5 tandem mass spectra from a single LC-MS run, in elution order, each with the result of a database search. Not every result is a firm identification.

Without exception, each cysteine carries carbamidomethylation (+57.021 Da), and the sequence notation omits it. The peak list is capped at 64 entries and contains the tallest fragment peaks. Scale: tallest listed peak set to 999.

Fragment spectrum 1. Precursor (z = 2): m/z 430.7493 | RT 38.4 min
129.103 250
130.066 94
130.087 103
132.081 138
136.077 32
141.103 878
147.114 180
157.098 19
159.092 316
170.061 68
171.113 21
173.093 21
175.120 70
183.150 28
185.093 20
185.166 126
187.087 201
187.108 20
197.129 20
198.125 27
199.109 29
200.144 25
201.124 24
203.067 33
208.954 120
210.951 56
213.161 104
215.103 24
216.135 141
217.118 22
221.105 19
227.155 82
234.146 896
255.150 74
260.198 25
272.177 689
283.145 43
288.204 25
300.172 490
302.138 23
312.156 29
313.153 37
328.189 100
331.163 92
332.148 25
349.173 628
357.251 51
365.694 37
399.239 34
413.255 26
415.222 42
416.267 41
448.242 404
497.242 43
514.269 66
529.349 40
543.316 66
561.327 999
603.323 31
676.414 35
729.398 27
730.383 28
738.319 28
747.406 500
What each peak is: y1 +K = 147.114, y2 +S = 234.146, y3 +D = 349.173, y4 +V = 448.242, y5 +L = 561.327, y6 +W = 747.406, b2 +IW = 300.172, b3 +L = 413.255, y1-H2O = 129.103, y1-NH3 = 130.087, y2-H2O = 216.135, y2-NH3 = 217.118, y3-H2O = 331.163, y3-NH3 = 332.148, y5-H2O = 543.316, y6-H2O = 729.398, y6-NH3 = 730.383, y6-NH3^2 = 365.694, a2 = 272.177, int LV-CO = 185.166, int VD-CO = 187.108, int DS = 203.067, int LV = 213.161, int VD = 215.103, int VDS = 302.138, int LVD = 328.189, int WLV = 399.239, int LVDS = 415.222, int WLVD = 514.269, W immonium = 159.092
Possible sequences:
1. IWLVDSK (high, 99%)
Mods: none
Chemical formula: C41H65N9O11
Error: +4.3 ppm
Backbone bonds with an ion: 6 of 6
Measured neutral mass: 859.484 Da

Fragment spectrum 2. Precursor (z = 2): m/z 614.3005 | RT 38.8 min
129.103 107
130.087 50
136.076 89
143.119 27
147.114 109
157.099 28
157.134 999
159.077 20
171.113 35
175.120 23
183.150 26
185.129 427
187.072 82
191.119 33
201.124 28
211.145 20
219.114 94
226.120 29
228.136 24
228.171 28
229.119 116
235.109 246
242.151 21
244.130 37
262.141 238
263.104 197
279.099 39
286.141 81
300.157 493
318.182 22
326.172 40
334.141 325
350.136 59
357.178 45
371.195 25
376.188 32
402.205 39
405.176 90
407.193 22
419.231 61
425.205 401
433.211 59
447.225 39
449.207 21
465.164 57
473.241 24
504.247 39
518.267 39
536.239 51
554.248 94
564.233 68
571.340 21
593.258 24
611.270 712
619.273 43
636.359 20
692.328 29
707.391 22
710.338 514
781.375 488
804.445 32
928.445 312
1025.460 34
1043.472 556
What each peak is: -
Possible sequences: no peptide assigned
Measured neutral mass: 1226.586 Da

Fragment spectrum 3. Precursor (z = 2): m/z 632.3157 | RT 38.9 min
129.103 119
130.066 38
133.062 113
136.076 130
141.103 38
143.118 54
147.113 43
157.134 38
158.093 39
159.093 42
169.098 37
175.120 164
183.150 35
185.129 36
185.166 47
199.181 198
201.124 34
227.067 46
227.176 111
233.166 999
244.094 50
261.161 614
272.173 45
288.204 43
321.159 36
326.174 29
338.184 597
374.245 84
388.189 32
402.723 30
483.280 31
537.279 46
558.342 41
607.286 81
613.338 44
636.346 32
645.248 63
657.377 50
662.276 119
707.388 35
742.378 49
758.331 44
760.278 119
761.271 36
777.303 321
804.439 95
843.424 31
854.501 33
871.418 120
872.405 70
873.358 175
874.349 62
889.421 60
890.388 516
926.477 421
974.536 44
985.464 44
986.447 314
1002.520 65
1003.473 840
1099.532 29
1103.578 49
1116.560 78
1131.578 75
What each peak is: -
Possible sequences: not identified
Measured neutral mass: 1262.617 Da

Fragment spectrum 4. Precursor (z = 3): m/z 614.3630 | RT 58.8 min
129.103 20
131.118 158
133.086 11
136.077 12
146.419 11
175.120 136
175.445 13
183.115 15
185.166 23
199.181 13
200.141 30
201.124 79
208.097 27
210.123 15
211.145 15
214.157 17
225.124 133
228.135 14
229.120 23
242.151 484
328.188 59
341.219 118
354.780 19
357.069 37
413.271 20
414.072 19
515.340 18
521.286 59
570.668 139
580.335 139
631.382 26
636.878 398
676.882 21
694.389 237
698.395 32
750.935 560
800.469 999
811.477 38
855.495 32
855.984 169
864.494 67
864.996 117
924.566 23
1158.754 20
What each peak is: y1 +R = 175.120, y4 +AIR = 515.340, y10^2 = 580.335, y11^2 +I = 636.878, y12^2 +D = 694.389, y13^2 +I = 750.935, y14^2 +V = 800.469, y15^2 +Q = 864.494, b2 +IQ = 242.151, b3 +V = 341.219, y6-NH3 = 698.395, y7-NH3 = 811.477, y8-NH3 = 924.566, y15-H2O^2 = 855.495, y15-NH3^2 = 855.984, b2-NH3 = 225.124, a2 = 214.157, int IS-H2O = 183.115, int QV-CO = 200.141, int IS = 201.124, int QV = 228.135, int ID = 229.120, int VID = 328.188, y15^2 13C = 864.996
Possible sequences:
1. IQVIDISMILAEAIRR (high, 99%)
Mods: none
Chemical formula: C81H145N23O23S
Error: +3.7 ppm
Backbone bonds with an ion: 8 of 15
Measured neutral mass: 1840.067 Da

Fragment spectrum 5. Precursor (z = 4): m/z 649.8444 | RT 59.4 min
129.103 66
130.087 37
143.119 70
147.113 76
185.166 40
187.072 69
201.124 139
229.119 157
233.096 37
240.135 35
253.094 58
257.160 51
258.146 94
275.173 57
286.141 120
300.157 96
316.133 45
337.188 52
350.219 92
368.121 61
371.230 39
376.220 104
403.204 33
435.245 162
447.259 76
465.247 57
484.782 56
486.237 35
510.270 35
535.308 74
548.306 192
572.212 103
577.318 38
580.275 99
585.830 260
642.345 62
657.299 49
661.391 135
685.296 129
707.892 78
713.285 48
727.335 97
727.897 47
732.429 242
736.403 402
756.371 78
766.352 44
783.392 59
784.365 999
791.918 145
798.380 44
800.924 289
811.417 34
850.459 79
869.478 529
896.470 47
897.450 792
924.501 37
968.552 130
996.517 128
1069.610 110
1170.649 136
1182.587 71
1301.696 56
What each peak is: -
Possible sequences: not identified
Measured neutral mass: 2595.348 Da
Some peaks fit a peptide that may have been co-isolated: VIHDNFGIVEGLMTTVHAITATQK (4+), giving y1 = 147.113, y2 = 275.173, b3 = 350.219, y3 = 376.220, y4 = 447.259, b4 = 465.247, y5 = 548.306, y6 = 661.391, y7 = 732.429, y8 = 869.478, y9 = 968.552, y11 = 1170.649, y12 = 1301.696

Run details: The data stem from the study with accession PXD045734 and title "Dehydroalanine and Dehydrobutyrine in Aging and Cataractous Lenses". Species: Homo sapiens. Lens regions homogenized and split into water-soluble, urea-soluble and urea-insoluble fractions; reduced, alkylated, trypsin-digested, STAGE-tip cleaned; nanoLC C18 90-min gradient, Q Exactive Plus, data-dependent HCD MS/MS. Recorded for this sample: material: lens fiber cells; extract: urea-insoluble fraction; lens region: inner nucleus. Cleavage enzyme: trypsin. Fragmentation used: HCD.